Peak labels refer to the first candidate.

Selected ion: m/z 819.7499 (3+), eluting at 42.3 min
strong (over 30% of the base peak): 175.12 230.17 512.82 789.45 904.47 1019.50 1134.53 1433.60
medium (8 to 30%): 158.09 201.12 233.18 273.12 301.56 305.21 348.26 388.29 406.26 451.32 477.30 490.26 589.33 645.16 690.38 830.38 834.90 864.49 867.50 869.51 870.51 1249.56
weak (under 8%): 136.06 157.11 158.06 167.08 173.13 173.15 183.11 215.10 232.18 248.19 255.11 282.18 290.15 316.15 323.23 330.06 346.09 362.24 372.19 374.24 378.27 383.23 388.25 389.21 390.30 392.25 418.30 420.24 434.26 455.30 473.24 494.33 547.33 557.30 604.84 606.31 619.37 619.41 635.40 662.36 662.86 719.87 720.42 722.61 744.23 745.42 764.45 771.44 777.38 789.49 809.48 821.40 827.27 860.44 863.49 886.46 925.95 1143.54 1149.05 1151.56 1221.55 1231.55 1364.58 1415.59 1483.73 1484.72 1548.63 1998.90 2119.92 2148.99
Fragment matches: 175.12 -> y1, 290.15 -> y2, 389.21 -> y3, 490.26 -> y4, 589.33 -> y5, 690.38 -> y6, 789.45 -> y7, 904.47 -> y8, 1019.50 -> y9, 1134.53 -> y10, 1249.56 -> y11, 1364.58 -> y12, 1433.60 -> y13, 1548.63 -> y14, 406.26 -> b1, 477.30 -> b2, 455.30 -> b3^2, 512.82 -> b4^2, 547.33 -> b5^2, 604.84 -> b6^2, 662.36 -> b7^2, 719.87 -> b8^2, 777.38 -> b9^2, 834.90 -> b10^2, 157.11 -> y1-H2O, 158.09 -> y1-NH3, 273.12 -> y2-NH3, 372.19 -> y3-NH3, 473.24 -> y4-NH3, 771.44 -> y7-H2O, 886.46 -> y8-H2O, 1231.55 -> y11-H2O, 1415.59 -> y13-H2O, 925.95 -> b12-H2O^2, 378.27 -> a1, 173.13 -> internal VT-CO, 183.11 -> internal VT-H2O, 201.12 -> internal VT, 215.10 -> internal DV, 316.15 -> internal DVT, 346.09 -> internal DDD, 619.37 -> internal AK[+304.2071]D, 305.21 -> cleaved tag, 662.86 -> b7^2 iso1
Shortlist:
#1 [+304.2071]-TAK[+304.2071]DS[-18.0106]DDDDDVTVTVDR - strong
PTMs: a TMTpro tag on the N-terminus, a TMTpro tag on K3 and dehydration on S5
Theoretical neutral mass: 2456.2164 Da
Precursor mass error: +4.7 ppm
Taxon: Mus musculus
Measured neutral mass: 2456.228 Da

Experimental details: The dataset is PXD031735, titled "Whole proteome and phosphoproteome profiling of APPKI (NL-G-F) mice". The material is from Mus musculus. Recorded for this sample: material: brain. Digested with trypsin. Acquired on Q Exactive HF with HCD.